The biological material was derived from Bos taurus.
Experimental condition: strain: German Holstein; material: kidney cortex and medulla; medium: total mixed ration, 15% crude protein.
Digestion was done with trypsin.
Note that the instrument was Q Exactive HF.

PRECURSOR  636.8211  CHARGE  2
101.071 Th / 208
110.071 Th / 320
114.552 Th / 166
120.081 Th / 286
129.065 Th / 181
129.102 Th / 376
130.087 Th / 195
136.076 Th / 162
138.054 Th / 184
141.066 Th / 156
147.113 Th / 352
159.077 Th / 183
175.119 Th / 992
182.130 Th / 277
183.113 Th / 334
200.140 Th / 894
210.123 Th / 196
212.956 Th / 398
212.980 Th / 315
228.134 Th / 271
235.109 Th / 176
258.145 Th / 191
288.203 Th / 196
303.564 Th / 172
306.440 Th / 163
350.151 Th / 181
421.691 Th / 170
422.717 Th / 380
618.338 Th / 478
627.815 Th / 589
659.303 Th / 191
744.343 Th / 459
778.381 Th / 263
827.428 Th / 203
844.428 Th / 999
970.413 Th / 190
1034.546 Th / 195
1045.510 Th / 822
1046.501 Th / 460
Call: QVSNPEGSWLR
Probability: 99%
Could also be: none in contention
Modified residues: none | Chemical formula: C55H85N17O18 | Matched intensity: 47% | Bonds covered: 5 of 10 | Protein match: 2-acylglycerol O-acyltransferase 1 (MOGAT1, Q70VZ7) | Location: 235-245 | Order not shown by the fragments: Q1-V2, S3-N4, P5-E6, G7-W9
Assignments:
101.071 Th / 208 [a1]
110.071 Th / 320 [unassigned]
114.552 Th / 166 [unassigned]
120.081 Th / 286 [unassigned]
129.065 Th / 181 [unassigned]
129.102 Th / 376 [unassigned]
130.087 Th / 195 [unassigned]
136.076 Th / 162 [unassigned]
138.054 Th / 184 [unassigned]
141.066 Th / 156 [unassigned]
147.113 Th / 352 [unassigned]
159.077 Th / 183 [unassigned]
175.119 Th / 992 [y1]
182.130 Th / 277 [unassigned]
183.113 Th / 334 [unassigned]
200.140 Th / 894 [a2]
210.123 Th / 196 [b2-H2O]
212.956 Th / 398 [unassigned]
212.980 Th / 315 [unassigned]
228.134 Th / 271 [b2]
235.109 Th / 176 [unassigned]
258.145 Th / 191 [unassigned]
288.203 Th / 196 [y2]
303.564 Th / 172 [unassigned]
306.440 Th / 163 [unassigned]
350.151 Th / 181 [unassigned]
421.691 Th / 170 [unassigned]
422.717 Th / 380 [y7²⁺]
618.338 Th / 478 [y5]
627.815 Th / 589 [parent-H2O²⁺]
659.303 Th / 191 [unassigned]
744.343 Th / 459 [unassigned]
778.381 Th / 263 [unassigned]
827.428 Th / 203 [unassigned]
844.428 Th / 999 [y7]
970.413 Th / 190 [unassigned]
1034.546 Th / 195 [unassigned]
1045.510 Th / 822 [y9]
1046.501 Th / 460 [unassigned]